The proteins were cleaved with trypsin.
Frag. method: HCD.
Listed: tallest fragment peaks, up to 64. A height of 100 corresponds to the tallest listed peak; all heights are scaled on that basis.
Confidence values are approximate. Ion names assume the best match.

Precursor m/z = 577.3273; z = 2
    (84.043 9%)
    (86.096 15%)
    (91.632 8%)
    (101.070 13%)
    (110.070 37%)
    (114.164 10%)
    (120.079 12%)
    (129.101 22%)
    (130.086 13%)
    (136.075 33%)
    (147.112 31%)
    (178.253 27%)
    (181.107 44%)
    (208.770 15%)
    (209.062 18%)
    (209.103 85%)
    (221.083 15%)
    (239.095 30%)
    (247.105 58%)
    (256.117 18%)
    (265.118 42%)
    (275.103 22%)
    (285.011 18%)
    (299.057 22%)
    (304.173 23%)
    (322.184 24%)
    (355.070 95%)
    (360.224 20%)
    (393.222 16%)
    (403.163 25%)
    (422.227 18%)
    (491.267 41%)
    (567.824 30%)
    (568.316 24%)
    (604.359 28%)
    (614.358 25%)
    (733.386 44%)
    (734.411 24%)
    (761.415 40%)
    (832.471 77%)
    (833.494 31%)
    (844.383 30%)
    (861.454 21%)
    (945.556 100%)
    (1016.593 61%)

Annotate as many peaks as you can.
614.358: y_6+ | 761.415: y_7+ | 832.471: y_8+ | 945.556: y_9+ | 1016.593: y_10+ | 209.103: b_2+ | 322.184: b_3+ | 393.222: b_4+ | 304.173: b_3-H2O+ | 181.107: a_2+ | 568.316: prec-H2O++ | 86.096: imm(L/I) | 110.070: imm(H) | 120.079: imm(F)

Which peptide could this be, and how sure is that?
  HAIAFASIAPR [99%]

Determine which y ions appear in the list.
y6, y7, y8, y9 and y10.